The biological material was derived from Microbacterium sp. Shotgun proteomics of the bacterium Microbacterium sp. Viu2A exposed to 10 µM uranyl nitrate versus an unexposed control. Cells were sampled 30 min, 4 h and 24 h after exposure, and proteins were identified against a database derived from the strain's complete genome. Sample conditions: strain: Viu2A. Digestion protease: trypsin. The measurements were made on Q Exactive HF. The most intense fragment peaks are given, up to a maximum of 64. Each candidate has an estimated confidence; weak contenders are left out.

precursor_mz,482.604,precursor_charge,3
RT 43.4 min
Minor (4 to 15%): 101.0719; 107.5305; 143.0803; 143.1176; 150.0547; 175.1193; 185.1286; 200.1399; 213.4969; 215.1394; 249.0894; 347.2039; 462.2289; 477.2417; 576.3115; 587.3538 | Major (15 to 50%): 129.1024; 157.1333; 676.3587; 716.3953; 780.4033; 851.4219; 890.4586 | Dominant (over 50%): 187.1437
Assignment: TLAAAKDVTLDTAR, 0.90
Molecular formula: C61H108N18O22
Monoisotopic mass: 1444.7886 Da
Matched intensity: 55%
Cleavages seen: 6 of 13
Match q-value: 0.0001
Observed mass: 1444.790 Da
Assigned peaks: int AA = 143.0803, int LA-CO = 157.1333, y1 = 175.1193, int LA = 185.1286, a2 = 187.1437, int AK = 200.1399, b2 = 215.1394, y3 = 347.2039, y4 = 462.2289, y6 = 676.3587, y8 = 890.4586